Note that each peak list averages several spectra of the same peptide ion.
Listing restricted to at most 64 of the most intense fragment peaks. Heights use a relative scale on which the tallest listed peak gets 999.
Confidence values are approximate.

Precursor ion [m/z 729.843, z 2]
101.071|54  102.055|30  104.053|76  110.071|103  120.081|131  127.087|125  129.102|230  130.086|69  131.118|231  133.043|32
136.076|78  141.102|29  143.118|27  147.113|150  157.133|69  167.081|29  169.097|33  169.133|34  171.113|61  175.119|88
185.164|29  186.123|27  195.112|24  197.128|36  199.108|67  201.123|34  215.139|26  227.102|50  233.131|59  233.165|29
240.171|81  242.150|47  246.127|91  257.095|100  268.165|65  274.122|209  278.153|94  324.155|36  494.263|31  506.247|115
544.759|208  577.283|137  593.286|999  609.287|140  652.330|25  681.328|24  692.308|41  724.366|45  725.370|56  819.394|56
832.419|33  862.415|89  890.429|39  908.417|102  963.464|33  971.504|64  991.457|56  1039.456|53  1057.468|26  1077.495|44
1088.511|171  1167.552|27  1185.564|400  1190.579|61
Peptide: IC(+57.02)PPEGLDAPMMK (secure, 99%)
Chemical formula: C62H103N15O19S3 | Taxon: Escherichia coli
Marked peaks: 147.113 (y1), 278.153 (y2), 506.247 (y4), 577.283 (y5), 692.308 (y6), 862.415 (y8), 991.457 (y9), 1088.511 (y10), 544.759 (y10(2+)), 1185.564 (y11), 593.286 (y11(2+)), 274.122 (b2), 129.102 (y1-18), 130.086 (y1-17), 1167.552 (y11-18), 246.127 (a2), 141.102 (int. AP-28), 143.118 (int. GL-28), 169.097 (int. AP), 171.113 (int. GL), 195.112 (int. PP), 199.108 (int. PE-28), 227.102 (int. PE), 324.155 (int. PPE), 494.263 (int. PPEGL), 609.287 (int. PPEGLD), 102.055 (Imm-E), 104.053 (Imm-M), 133.043 (Imm-C(cam))

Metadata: Sample organism: Escherichia coli. The fragmentation method was HCD.